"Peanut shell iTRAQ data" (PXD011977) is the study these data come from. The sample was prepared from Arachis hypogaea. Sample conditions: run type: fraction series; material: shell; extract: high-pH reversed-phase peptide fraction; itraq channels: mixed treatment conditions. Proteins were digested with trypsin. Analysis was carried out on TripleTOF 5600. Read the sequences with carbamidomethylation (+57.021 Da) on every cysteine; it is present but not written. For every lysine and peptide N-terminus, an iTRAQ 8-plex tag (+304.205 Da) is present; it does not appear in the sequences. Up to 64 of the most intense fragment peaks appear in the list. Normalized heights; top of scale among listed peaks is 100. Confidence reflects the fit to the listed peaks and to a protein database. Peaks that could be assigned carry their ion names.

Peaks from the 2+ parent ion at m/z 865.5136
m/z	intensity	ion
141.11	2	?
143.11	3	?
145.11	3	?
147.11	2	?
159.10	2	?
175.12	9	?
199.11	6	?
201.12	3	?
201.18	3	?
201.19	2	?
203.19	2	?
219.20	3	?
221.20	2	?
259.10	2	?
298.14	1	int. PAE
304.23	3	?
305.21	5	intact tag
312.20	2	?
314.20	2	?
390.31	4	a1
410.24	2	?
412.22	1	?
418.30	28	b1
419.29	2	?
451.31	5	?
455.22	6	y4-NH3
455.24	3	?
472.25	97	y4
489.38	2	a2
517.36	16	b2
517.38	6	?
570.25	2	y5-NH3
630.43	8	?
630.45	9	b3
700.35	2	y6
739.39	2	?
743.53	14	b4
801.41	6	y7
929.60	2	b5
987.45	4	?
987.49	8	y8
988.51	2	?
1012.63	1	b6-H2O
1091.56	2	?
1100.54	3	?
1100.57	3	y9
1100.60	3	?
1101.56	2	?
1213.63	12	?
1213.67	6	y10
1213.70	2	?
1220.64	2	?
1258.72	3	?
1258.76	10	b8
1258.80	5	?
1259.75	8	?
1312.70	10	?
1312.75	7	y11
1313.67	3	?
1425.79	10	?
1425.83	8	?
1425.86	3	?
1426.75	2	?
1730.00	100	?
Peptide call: LVLLWTLDPAER (99%)
Modified residues: only the fixed ones; Chemical formula: C74[13C]7H132N19[15N]O21; Calculated monoisotopic mass: 1729.0081 Da; Mass error: +2.6 ppm; Residues the ladder does not order: L7-D8, P9-R12